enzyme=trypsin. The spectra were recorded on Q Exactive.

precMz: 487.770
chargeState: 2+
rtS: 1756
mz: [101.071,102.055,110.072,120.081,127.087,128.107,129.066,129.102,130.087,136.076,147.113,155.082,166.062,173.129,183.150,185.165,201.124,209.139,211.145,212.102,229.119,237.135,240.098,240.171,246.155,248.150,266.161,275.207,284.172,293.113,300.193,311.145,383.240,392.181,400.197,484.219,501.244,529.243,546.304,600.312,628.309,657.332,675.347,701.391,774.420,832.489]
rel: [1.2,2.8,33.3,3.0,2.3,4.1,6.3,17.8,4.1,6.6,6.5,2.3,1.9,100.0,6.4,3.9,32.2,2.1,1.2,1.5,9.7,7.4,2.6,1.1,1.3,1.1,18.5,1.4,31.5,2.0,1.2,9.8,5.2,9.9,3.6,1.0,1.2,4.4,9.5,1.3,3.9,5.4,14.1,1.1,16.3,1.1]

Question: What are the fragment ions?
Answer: y1 (147.11); y2 (284.17); y3 (383.24); y4 (546.30); y5 (675.35); y6 (774.42); b2 (201.12); b3 (300.19); y1-H2O (129.10); y1-NH3 (130.09); y2-H2O (266.16); y5-H2O (657.33); a2 (173.13); int. VH-CO (209.14); int. VE (229.12); int. VH (237.14); int. EY (293.11); int. VEY (392.18); int. YVH (400.20); int. EYVH (529.24); Imm-E (102.06); Imm-H (110.07); Imm-Y (136.08)

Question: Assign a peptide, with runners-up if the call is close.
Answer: SLVEYVHK
Probability correct: 99%

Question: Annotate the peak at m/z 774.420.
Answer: What appears at m/z 774.420 is y6, namely the last 6 residues (VEYVHK), charge 1+.

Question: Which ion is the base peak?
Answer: The peak at m/z 173.129 is a2: the first 2 residues (SL), charge 1+, minus CO.

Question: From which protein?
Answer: Pyridoxal 5'-phosphate synthase subunit PdxS (pdxS, S6A3I1, Treponema pedis), residues 184 to 191.

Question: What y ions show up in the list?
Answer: y1, y2, y3, y4, y5 and y6.